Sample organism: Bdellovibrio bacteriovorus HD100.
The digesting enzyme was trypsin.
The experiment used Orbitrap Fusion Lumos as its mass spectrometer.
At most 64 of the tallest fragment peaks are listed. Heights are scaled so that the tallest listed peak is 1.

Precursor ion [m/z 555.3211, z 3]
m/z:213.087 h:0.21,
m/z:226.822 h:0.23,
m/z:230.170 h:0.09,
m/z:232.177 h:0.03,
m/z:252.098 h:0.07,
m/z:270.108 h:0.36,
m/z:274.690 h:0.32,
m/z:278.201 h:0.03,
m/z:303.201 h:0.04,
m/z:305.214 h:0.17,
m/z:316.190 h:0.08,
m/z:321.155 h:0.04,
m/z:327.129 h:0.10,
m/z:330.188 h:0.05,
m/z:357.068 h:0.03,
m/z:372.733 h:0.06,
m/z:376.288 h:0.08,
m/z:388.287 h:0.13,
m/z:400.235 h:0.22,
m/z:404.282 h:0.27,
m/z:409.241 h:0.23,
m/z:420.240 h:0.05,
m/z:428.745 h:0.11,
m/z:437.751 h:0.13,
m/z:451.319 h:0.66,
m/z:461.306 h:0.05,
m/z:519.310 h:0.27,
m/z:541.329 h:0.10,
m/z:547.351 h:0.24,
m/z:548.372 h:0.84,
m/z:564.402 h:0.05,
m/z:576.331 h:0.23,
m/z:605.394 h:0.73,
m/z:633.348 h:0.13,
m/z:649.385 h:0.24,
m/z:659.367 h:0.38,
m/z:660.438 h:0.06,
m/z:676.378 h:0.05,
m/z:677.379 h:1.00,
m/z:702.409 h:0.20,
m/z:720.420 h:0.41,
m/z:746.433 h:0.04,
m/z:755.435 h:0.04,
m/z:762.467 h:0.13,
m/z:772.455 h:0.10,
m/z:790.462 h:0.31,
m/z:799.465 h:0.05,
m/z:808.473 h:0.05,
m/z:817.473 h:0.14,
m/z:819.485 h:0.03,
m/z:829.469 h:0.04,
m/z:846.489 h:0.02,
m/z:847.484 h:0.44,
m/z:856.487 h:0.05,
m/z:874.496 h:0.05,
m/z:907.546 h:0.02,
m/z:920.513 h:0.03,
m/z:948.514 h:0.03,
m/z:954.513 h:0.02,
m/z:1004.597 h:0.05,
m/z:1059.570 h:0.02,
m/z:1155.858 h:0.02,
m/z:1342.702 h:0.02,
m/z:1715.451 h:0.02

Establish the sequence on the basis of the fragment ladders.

The neutral mass calculated from the precursor m/z 555.3211 and charge 3+ is 1662.941 Da.

y series | from C-terminus | start H2O + H+ (19.018):
y1 451.319: +432.301 = K(+304.21)
y2 548.372: +97.053 = P
y3 605.394: +57.022 = G
y4 720.420: +115.026 = D
y5 817.473: +97.053 = P
y6 874.496: +57.023 = G
From the end of the y ladder to the whole peptide (MH+): 789.45 = an unread stretch

The b series is read from the N-terminus and starts from a proton (1.007):
b1 404.282: +403.275 = V with the terminal +304.21
b2 519.310: +115.028 = D
b3 576.331: +57.021 = G
b4 677.379: +101.048 = T
b5 790.462: +113.083 = L/I
b6 847.484: +57.022 = G
b8 1059.570: +212.086 = possibly D + P
Subtracting water and the last b ion from MH+: 586.37 = an unread stretch

Peptide match (tmtpro)-VDGTLGPDGPK(tmtpro); calc. mass 1662.944 Da. The steps do not tell L from I, so the letters chosen there are not shown by the ladders.

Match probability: 99%
Fragment assignments: [(213.087, "int. PD"), (270.108, "int. GPD"), (274.690, "y2++"), (303.201, "y3++"), (305.214, "whole tag"), (327.129, "int. GPDG"), (376.288, "a1"), (400.235, "y5-H2O++"), (404.282, "b1"), (409.241, "y5++"), (428.745, "y6-H2O++"), (437.751, "y6++"), (451.319, "y1"), (519.310, "b2"), (548.372, "y2"), (576.331, "b3"), (605.394, "y3"), (649.385, "a4"), (659.367, "b4-H2O"), (677.379, "b4"), (702.409, "y4-H2O"), (720.420, "y4"), (762.467, "a5"), (772.455, "b5-H2O"), (790.462, "b5"), (799.465, "y5-H2O"), (817.473, "y5"), (819.485, "a6"), (829.469, "b6-H2O"), (847.484, "b6"), (856.487, "y6-H2O"), (874.496, "y6"), (1059.570, "b8")]